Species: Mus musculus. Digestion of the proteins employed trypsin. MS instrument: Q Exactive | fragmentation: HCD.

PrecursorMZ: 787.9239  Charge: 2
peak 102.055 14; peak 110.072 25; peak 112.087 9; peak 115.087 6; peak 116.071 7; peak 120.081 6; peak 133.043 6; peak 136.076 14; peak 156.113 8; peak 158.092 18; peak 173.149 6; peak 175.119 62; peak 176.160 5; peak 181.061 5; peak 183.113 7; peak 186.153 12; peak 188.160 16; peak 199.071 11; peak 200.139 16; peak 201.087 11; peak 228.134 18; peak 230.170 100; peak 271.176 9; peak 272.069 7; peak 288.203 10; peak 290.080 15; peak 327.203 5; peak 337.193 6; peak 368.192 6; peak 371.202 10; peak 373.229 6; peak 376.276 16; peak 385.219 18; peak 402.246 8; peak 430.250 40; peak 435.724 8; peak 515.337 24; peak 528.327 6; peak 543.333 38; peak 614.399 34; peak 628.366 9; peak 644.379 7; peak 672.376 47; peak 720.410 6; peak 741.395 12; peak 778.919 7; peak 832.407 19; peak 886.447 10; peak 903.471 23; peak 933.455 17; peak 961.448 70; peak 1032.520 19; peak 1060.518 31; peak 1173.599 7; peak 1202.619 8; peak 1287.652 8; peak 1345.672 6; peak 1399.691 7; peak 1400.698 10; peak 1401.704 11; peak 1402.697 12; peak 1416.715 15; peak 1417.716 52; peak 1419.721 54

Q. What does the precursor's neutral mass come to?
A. Evaluating 2 × (m/z − 1.00728) gives 1573.833 Da.

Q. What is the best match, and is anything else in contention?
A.
  [+229.1629]-E[+14.0157]GIEC[+57.0215]EVINLR | probable

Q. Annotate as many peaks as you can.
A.
ion	m/z
E immonium	102.055
R-NH3 immonium	112.087
C(cam) immonium	133.043
y1-NH3+	158.092
y1+	175.119
internal IN-CO	200.139
internal IN	228.134
cleaved tag	230.170
y2-NH3+	271.176
internal EC[+57.0215]-H2O	272.069
y2+	288.203
internal EC[+57.0215]	290.080
internal VIN	327.203
b1+	373.229
y3-NH3+	385.219
y3+	402.246
b2+	430.250
b3+	543.333
y5+	614.399
a4+	644.379
b4+	672.376
precursor-H2O++	778.919
b5+	832.407
y7-NH3+	886.447
y7+	903.471
a6+	933.455
b6+	961.448
y8+	1032.520
b7+	1060.518
b8+	1173.599
y10+	1202.619
b9+	1287.652

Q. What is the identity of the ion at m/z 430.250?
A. The signal at m/z 430.250 corresponds to b2+, namely the first 2 residues (EG), charge 1+.

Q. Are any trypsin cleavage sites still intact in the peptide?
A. Count: 0.

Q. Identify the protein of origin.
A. Pyruvate dehydrogenase E1 component subunit beta, mitochondrial (Pdhb, Q9D051), residues 259 to 269.

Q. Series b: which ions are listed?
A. b1, b2, b3, b4, b5, b6, b7, b8 and b9.